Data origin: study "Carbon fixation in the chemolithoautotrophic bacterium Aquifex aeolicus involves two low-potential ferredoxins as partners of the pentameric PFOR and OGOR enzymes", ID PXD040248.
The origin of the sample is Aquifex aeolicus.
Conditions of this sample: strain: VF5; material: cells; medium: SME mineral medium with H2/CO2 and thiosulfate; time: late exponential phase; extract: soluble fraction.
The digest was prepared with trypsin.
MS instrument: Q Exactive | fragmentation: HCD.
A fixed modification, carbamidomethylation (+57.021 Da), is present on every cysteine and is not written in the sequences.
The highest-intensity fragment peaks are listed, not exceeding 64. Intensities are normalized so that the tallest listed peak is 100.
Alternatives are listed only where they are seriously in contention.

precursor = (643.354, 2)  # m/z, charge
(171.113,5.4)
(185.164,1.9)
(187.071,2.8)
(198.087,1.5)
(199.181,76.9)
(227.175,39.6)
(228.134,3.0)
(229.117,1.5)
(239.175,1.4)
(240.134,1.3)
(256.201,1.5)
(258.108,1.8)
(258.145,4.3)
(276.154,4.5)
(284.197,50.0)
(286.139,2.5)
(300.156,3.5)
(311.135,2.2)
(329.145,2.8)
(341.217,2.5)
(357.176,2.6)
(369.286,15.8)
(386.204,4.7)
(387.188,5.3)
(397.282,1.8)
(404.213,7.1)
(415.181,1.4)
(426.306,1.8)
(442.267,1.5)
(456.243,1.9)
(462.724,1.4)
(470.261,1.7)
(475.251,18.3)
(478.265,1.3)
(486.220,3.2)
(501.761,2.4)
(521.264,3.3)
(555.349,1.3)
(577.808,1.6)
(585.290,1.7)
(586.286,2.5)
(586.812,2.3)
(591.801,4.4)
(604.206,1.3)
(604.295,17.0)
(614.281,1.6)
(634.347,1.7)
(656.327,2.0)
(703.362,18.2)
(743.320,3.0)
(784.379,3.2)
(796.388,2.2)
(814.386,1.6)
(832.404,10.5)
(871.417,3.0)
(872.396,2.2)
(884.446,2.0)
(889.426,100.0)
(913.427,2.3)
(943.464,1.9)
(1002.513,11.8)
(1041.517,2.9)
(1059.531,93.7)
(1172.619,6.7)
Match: LLGIGEVEAQEK (confidence 99%)
Molecular formula: C56H96N14O20 | Calculated mass: 1284.6925 Da | Share of listed intensity explained: 92% | Protein's organism: Aquifex aeolicus | Measured neutral mass: 1284.693 Da
Annotated peaks:
171.11	int(LG)
187.07	int(GE)
199.18	a2
227.18	b2
228.13	int(GIG)
229.12	int(EV)
256.20	a3
258.11	int(QE)
258.15	y2-H2O
276.15	y2
284.20	b3
286.14	int(GEV)
300.16	int(IGE)
311.14	int(EAQ-H2O)
329.15	int(EAQ)
341.22	int(LGIG)
357.18	int(GIGE)
369.29	a4
386.20	y3-H2O
387.19	y3-NH3
397.28	b4
404.21	y3
415.18	int(GEVE)
475.25	y4
501.76	y9 2+
521.26	y10-H2O 2+
577.81	y11-H2O 2+
586.29	y5-H2O
586.81	y11 2+
604.30	y5
634.35	parent-H2O 2+
703.36	y6
814.39	y7-H2O
832.40	y7
871.42	y8-H2O
872.40	y8-NH3
889.43	y8
1002.51	y9
1041.52	y10-H2O
1059.53	y10
1172.62	y11